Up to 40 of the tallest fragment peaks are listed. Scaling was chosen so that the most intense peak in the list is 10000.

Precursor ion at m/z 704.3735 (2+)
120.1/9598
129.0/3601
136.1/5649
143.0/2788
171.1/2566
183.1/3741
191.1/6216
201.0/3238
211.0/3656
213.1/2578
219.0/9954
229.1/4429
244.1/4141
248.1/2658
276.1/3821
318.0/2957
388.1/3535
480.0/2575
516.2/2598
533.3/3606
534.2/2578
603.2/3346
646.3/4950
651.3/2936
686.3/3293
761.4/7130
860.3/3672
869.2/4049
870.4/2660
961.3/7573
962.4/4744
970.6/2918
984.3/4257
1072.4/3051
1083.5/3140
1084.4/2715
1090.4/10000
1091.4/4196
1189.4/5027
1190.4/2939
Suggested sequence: FAVETVDIGDLTK (confidence 0.99)
PTMs: none | Molecular formula: C63H102N14O22 | Monoisotopic mass: 1406.7293 Da | Mass error: +2.2 ppm | Matched intensity: 50% | Neutral mass: 1406.732 Da
Fragment annotation: 129.0 (y1-H2O); 191.1 (a2); 201.0 (b2-H2O); 219.0 (b2); 248.1 (y2); 318.0 (b3); 516.2 (y5-NH3); 533.3 (y5); 646.3 (y6); 761.4 (y7); 860.3 (y8); 961.3 (y9); 962.4 (y9 M+1); 1090.4 (y10); 1091.4 (y10 M+1); 1189.4 (y11); 1190.4 (y11 M+1)

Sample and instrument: Sample origin: Exaiptasia diaphana. Recorded for this sample: material: host tissue fraction (symbionts removed). The digesting enzyme was trypsin. The peptide ions were fragmented by HCD; the mass spectrometer was Orbitrap Fusion Lumos. Fragments were measured at unit resolution, so match them within 0.5 m/z.